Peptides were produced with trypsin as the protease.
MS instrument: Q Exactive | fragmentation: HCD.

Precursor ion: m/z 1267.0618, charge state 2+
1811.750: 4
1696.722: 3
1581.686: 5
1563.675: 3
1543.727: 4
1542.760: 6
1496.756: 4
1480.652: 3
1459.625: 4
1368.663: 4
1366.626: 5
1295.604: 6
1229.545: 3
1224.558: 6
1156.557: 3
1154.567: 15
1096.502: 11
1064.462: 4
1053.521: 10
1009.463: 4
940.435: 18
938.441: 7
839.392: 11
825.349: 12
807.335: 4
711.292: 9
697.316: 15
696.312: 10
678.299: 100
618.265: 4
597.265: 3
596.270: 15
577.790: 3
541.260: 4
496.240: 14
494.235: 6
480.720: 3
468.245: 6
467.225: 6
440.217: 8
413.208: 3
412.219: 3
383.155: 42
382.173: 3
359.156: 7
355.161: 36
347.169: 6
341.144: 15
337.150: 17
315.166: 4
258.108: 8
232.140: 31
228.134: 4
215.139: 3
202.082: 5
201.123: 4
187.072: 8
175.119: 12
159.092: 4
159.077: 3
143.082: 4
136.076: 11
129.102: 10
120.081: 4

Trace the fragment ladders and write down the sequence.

At charge 2+, a precursor m/z of 1267.0618 gives a neutral mass of 2532.109 Da.

y series, reading in from the C-terminus, initial value water plus a proton (19.018):
y1 175.119: +156.101 = R
y2 232.140: +57.021 = G
y3 347.169: +115.029 = D
y4 494.235: +147.066 = F
y(n) 696.312: +202.077 = a gap (could be A + M, or C + V, or D + S, or T + T, in either order)
y(n) 825.349: +129.037 = E
y(n) 938.441: +113.092 = L/I
y(n) 1009.463: +71.022 = A
y(n) 1096.502: +87.039 = S
y(n) 1224.558: +128.056 = Q
y(n) 1295.604: +71.046 = A
y(n) 1366.626: +71.022 = A
y(n) 1480.652: +114.026 = N
y(n) 1811.750: +331.098 = a gap that this step does not resolve
From the end of the y ladder to the whole peptide (MH+): 721.37 = a gap that this step does not resolve

b fragments, read from the N-terminus, starting with one proton (1.007):
b(n) 187.072: +186.065 = a gap (could be W, or A + D, or E + G, in either order)
b(n) 258.108: +71.036 = A
b(n) 359.156: +101.048 = T

The complement of y 1811.750 lies 363.22 from b 359.156: a gap that this step does not resolve

What the steps support is (186.065 Da)AT(363.22 Da)(331.098 Da)NAAQSALE(202.077 Da)FDGR; they leave the rest open. Read L as L or I.

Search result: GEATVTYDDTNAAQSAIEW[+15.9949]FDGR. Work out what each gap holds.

Gap 186.065 -> GE (186.064)
Gap 363.22 -> VTY (363.179)
Gap 331.098 -> DDT (331.102)
Gap 202.077 -> W[+15.9949] (202.074)
Its calculated mass is 2532.104 Da, and the precursor gives 2532.109.

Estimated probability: 90%
Fragment ions: Imm-F 120.081, Imm-Y 136.076, int(AA) 143.082, a_2 159.077, Imm-W 159.092, y_1 175.119, b_2 187.072, int(TV) 201.123, y_2 232.140, b_3 258.108, b_4-H2O 341.144, y_3 347.169, b_4 359.156, b_5-H2O 440.217, y_4 494.235, b_6-H2O 541.260, y_5-H2O 678.299, y_5 696.312, y_6-H2O 807.335, y_6 825.349, y_7 938.441, y_8 1009.463, y_9 1096.502, y_10 1224.558, y_22-H2O(2+) 1229.545, y_11 1295.604, y_12 1366.626, y_13 1480.652, y_16 1811.750